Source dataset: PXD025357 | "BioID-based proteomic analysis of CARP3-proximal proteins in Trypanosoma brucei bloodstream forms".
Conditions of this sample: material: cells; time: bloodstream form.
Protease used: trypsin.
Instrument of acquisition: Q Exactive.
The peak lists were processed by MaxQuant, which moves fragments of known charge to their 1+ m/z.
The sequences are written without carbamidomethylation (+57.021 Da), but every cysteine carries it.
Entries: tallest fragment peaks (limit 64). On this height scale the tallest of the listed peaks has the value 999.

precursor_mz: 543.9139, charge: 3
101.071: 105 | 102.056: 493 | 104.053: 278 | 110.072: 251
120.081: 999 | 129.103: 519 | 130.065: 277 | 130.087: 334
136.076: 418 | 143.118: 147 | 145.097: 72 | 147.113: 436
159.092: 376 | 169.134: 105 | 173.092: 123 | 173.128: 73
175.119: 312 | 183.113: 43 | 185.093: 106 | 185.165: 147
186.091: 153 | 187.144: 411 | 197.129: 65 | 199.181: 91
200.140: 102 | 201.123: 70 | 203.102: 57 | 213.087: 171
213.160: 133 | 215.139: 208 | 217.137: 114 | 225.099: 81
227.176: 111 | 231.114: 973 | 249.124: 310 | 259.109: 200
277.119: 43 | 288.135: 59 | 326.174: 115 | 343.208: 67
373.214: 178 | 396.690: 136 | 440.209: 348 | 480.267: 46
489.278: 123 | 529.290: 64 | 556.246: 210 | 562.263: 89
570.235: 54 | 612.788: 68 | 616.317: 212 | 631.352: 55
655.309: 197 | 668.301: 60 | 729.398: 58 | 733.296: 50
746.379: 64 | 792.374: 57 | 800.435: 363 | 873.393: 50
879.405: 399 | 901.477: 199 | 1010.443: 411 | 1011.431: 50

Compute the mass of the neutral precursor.
Computed: 1628.720 Da. Method: (m/z − 1.00728) × 3.

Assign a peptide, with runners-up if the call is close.
- EFETLMSHVDYMK: near certain

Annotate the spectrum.
147.113	y1+
556.246	y4+
655.309	y5+
792.374	y6+
396.690	y6++
879.405	y7+
440.209	y7++
1010.443	y8+
562.263	y9++
612.788	y10++
277.119	b2+
129.103	y1-H2O+
130.087	y1-NH3+
668.301	y11-H2O++
259.109	b2-H2O+
102.056	a1+
249.124	a2+
187.144	TL-CO internal
197.129	TL-H2O internal
215.139	TL internal
225.099	SH internal
104.053	M immonium
110.072	H immonium
120.081	F immonium
136.076	Y immonium